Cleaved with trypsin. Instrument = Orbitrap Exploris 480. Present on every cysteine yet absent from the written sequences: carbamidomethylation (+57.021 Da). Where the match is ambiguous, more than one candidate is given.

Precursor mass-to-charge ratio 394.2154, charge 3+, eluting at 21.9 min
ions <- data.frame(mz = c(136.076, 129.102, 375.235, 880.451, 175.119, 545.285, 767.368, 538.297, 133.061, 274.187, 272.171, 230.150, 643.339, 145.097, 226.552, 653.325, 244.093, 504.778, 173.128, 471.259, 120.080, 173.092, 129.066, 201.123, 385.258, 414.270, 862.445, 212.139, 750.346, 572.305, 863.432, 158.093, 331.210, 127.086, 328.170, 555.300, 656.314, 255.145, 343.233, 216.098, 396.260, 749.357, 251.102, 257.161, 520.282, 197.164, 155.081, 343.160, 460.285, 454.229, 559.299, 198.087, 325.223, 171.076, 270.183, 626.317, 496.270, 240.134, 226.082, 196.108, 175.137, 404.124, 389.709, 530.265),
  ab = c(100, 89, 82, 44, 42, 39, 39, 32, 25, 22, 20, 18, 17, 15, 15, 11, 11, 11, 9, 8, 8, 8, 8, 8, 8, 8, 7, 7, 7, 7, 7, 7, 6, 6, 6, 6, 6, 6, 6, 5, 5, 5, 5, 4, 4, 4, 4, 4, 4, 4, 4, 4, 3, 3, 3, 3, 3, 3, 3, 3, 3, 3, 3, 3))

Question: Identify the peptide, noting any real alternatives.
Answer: ATKINDYTVR
Estimated probability: 99%

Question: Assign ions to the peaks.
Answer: Y immonium = 136.076, y3+ = 375.235, y7+ = 880.451, y1+ = 175.119, y6+ = 767.368, y4+ = 538.297, y2+ = 274.187, int TK = 230.150, b6+ = 643.339, a2+ = 145.097, y5+ = 653.325, y8++ = 504.778, int TV-CO = 173.128, int KIND = 471.259, b2+ = 173.092, int TV = 201.123, b4+ = 414.270, y7-H2O+ = 862.445, int TK-H2O = 212.139, y6-NH3+ = 750.346, y7-NH3+ = 863.432, y1-NH3+ = 158.093, y9++ = 555.300, int TKI = 343.233, b4-H2O+ = 396.260, y6-H2O+ = 749.357, y2-NH3+ = 257.161, y4-H2O+ = 520.282, b2-H2O+ = 155.081, int IND = 343.160, b8++ = 454.229, int TKI-H2O = 325.223, b6-NH3+ = 626.317

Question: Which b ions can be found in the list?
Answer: b2, b4, b6 and b8.

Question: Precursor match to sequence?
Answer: Calc. m/z 394.2155, error -0.4 ppm.

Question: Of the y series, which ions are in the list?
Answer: y1, y2, y3, y4, y5, y6, y7, y8 and y9.

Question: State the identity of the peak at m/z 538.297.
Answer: m/z 538.297 is identified as y4+, representing the last 4 residues (YTVR), charge 1+.